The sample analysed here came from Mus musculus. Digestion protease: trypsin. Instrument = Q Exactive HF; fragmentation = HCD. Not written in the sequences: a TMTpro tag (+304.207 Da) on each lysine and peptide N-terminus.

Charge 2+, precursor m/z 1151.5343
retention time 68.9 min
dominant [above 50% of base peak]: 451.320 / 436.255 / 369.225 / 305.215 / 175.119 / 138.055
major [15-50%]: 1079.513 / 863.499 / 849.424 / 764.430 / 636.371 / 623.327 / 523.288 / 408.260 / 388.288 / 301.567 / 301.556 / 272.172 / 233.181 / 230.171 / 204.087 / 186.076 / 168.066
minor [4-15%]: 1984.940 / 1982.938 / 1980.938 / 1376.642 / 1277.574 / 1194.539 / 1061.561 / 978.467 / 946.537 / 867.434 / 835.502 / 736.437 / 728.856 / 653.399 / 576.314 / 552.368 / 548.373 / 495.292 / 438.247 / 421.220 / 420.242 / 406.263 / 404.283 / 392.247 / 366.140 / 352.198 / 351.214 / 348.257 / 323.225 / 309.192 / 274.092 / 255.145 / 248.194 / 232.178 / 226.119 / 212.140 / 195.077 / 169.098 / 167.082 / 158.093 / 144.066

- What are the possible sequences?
  MSLQVM[Oxidation]DTEPEGQS[Phospho]PPR (90%)

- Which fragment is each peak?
  158.093 → y1-NH3+
175.119 → y1+
255.145 → y2-NH3+
272.172 → y2+
305.215 → tag ion
351.214 → y3-H2O+
352.198 → y3-NH3+
369.225 → y3+
408.260 → a1+
436.255 → b1+
438.247 → y4-H3PO4+
495.292 → a2+
523.288 → b2+
623.327 → y6-H3PO4+
636.371 → b3+
736.437 → a4+
764.430 → b4+
835.502 → a5+
849.424 → y8-H3PO4+
863.499 → b5+
946.537 → b6-CH4SO+
978.467 → y9-H3PO4+
1061.561 → b7-CH4SO+
1079.513 → y10-H3PO4+
1194.539 → y11-H3PO4+

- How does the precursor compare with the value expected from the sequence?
  Theoretical m/z 1151.5244; mass error +8.6 ppm.

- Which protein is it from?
  Phospholipid phosphatase-related protein type 4 (Plppr4, Q7TME0), residues 461 to 477.

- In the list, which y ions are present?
  y1, y2 and y3.

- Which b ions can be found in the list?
  b1, b2, b3, b4 and b5.